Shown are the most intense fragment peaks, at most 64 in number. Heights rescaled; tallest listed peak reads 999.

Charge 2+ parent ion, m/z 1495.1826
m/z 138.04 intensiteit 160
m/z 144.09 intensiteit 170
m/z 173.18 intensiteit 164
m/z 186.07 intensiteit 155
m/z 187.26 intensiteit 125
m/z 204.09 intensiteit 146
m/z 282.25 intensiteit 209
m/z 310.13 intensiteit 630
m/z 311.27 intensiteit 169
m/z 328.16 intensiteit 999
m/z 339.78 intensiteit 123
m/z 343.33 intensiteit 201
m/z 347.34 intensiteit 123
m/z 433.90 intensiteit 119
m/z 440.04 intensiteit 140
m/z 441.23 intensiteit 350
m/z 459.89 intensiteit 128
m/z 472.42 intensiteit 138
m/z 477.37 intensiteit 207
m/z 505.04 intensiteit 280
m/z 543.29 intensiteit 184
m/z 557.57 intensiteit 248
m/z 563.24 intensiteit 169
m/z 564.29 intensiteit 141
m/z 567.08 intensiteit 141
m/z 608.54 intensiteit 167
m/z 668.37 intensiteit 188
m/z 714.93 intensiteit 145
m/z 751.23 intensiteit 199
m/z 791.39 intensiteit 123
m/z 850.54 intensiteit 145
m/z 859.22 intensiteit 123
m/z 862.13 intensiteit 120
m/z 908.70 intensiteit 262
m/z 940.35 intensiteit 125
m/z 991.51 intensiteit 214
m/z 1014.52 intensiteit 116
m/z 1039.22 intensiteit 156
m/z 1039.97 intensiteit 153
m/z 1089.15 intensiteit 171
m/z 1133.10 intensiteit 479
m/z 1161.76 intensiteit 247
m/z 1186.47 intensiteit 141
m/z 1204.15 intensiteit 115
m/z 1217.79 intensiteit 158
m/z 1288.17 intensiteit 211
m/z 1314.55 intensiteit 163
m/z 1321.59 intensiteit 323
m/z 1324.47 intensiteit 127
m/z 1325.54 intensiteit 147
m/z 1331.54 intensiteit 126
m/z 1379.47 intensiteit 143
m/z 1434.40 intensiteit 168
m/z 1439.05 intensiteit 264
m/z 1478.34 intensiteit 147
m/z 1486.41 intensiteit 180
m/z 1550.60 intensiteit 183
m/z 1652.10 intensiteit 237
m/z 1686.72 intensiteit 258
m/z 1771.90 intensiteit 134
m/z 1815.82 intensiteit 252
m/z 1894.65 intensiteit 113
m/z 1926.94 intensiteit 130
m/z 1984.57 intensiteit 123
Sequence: (ac)-ATLLNLEDFDEPETRPDTSYYNTDK 90%
Calculated monoisotopic mass: 2988.3513 Da
Error: -0.2 ppm
Cleavages seen: 7 of 24
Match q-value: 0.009
Taxon: Xenopus laevis
Order not shown by the fragments: A1-L3, N5-L6, E7-D10, P12-D17, T18-Y21, N22-K25
Peak annotations: b3 at 328.16 | b3-H2O at 310.13 | b4 at 441.23 | y14 at 1686.72 | y15 at 1815.82 | y19²⁺ at 1161.76 | y8 at 991.51 | y4 at 477.37 | b6 at 668.37 | parent-H2O²⁺ at 1486.41 | y10-NH3 at 1186.47 | y22²⁺ at 1331.54

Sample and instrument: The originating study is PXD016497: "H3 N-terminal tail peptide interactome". The analysed material came from Xenopus laevis. Sample conditions: material: egg extract; extract: biotinylated H3.3 N-terminal tail peptide pull-down, streptavidin beads. Enzymatic digestion was performed using trypsin. Spectra were recorded on Orbitrap Fusion using HCD fragmentation. MS2 resolution: low (0.5 m/z tolerance).